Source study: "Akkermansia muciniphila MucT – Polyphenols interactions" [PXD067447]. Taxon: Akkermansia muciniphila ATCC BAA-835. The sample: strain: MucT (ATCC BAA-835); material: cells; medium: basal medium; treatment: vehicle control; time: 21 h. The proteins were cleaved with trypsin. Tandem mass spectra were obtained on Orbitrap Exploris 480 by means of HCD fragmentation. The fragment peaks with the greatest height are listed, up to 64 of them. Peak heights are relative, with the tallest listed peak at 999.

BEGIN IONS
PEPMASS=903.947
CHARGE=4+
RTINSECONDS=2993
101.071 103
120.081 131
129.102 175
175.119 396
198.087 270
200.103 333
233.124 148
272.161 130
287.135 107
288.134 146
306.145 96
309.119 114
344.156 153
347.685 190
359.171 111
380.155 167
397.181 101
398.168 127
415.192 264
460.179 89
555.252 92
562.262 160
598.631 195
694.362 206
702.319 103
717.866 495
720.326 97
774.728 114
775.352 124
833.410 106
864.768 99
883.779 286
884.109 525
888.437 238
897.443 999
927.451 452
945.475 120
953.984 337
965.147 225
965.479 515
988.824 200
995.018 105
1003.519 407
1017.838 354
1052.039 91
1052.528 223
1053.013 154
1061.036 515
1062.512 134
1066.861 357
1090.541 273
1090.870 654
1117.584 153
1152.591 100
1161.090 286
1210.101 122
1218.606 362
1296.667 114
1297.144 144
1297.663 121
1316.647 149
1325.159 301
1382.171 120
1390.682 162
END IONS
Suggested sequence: GSAQAFSAIMGGVDSIDVLPFDAAVRMPDEFSRR (very high)
Modifications: none
Formula: C157H246N44O50S2
Calculated monoisotopic mass: 3611.7501 Da
Intensity explained: 85%
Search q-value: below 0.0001
Species: Akkermansia muciniphila
Residues the ladder does not order: G1-Q4, G12-V13, P20-D22, A23-D29, E30-R33
Peak identities:
- 897.44: y15^2
- 1090.87: y30^3 isotope
- 884.11: y24^3 isotope
- 965.48: y26^3 isotope
- 1061.04: y18^2
- 717.87: y12^2
- 927.45: y25^3
- 1003.52: y17^2
- 175.12: y1
- 1218.61: y21^2
- 1066.86: y29^3
- 1017.84: y28^3
- 953.98: y16^2
- 200.10: AQ internal
- 1325.16: y24^2
- 1161.09: y20^2
- 883.78: y24^3
- 1090.54: y30^3
- 198.09: b3-H2O
- 415.19: b5
- 888.44: y7-H2O
- 965.15: y26^3
- 1052.53: y18-NH3^2
- 694.36: y5
- 988.82: y27^3
- 598.63: y15^3
- 347.69: y5^2
- 1390.68: y25^2
- 562.26: b6
- 1117.58: y19^2
- 344.16: b4
- 1316.65: y24-NH3^2
- 288.13: AFS-H2O internal
- 120.08: imm F
- 272.16: SAI internal
- 398.17: b5-NH3
- 1210.10: y21-NH3^2
- 1382.17: y25-NH3^2
- 945.48: y16-NH3^2
- 287.14: SAQ internal
- 833.41: b9
- 101.07: imm Q
- 702.32: b8-H2O
- 397.18: b5-H2O
- 864.77: y23^3
- 720.33: b8
- 306.15: AFS internal